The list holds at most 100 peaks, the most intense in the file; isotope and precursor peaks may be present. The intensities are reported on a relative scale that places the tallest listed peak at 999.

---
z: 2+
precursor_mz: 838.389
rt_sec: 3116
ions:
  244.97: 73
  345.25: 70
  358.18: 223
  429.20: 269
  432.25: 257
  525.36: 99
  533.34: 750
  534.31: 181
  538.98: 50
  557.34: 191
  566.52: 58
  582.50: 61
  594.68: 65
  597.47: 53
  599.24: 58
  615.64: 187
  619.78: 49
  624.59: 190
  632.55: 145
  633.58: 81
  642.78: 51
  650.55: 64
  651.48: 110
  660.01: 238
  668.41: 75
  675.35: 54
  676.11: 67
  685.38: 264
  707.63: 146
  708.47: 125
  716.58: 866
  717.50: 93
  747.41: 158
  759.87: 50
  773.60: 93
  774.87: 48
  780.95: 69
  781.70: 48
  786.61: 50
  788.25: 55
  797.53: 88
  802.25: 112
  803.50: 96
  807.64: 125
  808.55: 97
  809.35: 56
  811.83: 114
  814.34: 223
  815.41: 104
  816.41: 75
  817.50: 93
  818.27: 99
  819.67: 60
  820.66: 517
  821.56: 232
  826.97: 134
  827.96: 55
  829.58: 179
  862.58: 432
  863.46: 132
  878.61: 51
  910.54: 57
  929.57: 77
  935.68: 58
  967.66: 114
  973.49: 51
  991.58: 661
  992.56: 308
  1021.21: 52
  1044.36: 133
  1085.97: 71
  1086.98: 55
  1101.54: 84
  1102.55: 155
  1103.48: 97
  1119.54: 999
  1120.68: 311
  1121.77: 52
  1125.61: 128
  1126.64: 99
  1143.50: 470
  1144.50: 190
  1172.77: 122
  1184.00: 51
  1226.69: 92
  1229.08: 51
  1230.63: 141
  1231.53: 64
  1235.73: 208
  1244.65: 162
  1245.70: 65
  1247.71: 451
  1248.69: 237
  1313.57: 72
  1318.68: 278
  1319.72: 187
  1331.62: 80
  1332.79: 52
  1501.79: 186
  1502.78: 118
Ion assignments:
1119.54 y10
716.58 y13(2+)
533.34 y5
991.58 y9
1143.50 b10
1247.71 y11
862.58 y8
1120.68 y10 iso1
992.56 y9 iso1
1318.68 y12
429.20 b4
685.38 b6
432.25 y4
660.01 y12(2+)
1248.69 y11 iso1
358.18 b3
814.34 b7
557.34 b5
624.59 y11(2+)
1144.50 b10 iso1
1319.72 y12 iso1
1501.79 b14
534.31 y5 iso1
829.58 precursor-18(2+)
1244.65 b11
747.41 y7
1102.55 y10-17
632.55 y6
1230.63 y11-17
1044.36 b9
863.46 y8 iso1
1502.78 b14 iso1
815.41 b7 iso1
1103.48 y10-17 iso1
1101.54 y10-18
1331.62 b12
668.41 b6-17
244.97 b2
1313.57 b12-18
345.25 y3
780.95 y14(2+)
1245.70 b11 iso1
1231.53 y11-17 iso1
1332.79 b12 iso1
973.49 y9-18
Suggested sequence: DELAQQEDDVTSGLR
P(correct): 99%
Competing matches: nothing close
Calculated mass: 1674.7697 Da
Matched intensity: 68%
Source protein: Biotin carboxylase (SAMN02745229_03166, A0A1M6BJ44)
Location: 429-443
Neutral mass: 1674.763 Da

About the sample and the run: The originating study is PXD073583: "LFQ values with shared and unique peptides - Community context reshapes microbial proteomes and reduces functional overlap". Conditions of this sample: medium: YCFA medium. Proteins were cut into peptides with trypsin. Method used for fragmentation: CID. Expect fragment mass errors of up to 0.5 m/z.